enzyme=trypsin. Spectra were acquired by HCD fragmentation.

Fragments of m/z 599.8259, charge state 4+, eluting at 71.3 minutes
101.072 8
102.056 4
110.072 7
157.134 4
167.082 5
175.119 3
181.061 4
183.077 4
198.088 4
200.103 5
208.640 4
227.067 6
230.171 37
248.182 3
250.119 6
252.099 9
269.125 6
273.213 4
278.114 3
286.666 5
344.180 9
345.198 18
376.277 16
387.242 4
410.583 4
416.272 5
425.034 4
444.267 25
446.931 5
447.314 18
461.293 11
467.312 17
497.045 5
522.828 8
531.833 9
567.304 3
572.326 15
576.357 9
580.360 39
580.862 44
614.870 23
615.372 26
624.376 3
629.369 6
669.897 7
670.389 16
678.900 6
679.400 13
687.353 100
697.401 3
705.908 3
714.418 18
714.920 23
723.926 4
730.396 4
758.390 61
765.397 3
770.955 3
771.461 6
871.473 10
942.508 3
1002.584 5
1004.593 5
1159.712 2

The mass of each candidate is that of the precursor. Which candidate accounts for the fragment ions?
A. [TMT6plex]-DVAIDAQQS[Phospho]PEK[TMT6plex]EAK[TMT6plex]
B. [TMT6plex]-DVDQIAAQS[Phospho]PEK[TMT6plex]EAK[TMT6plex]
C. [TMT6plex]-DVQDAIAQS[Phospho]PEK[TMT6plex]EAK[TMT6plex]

Best fit: C
In terms of matched b and y ions, the counts are 11 for A, 13 for B and 15 for C.

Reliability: 99%
Interpreted peaks: 376.277 y1 +K[TMT6plex], 447.314 y2 +A, 576.357 y3 +E, 467.312 y4^2 +K[TMT6plex], 531.833 y5^2 +E, 1159.712 y6 +P, 580.360 y6^2, 387.242 y6^3, 345.198 b1 +[TMT6plex]-D, 444.267 b2 +V, 572.326 b3 +Q, 687.353 b4 +D, 758.390 b5 +A, 871.473 b6 +I, 942.508 b7 +A, 522.828 y5-H2O^2, 614.870 y7-H3PO4^2, 678.900 y8-H3PO4^2, 714.418 y9-H3PO4^2, 770.955 y10-H3PO4^2, 416.272 a2, 730.396 a5, 200.103 int(AQ), 101.072 Q immonium, 102.056 E immonium, 230.171 cleaved tag, 580.862 y6^2 isotope, 615.372 y7-H3PO4^2 isotope, 714.920 y9-H3PO4^2 isotope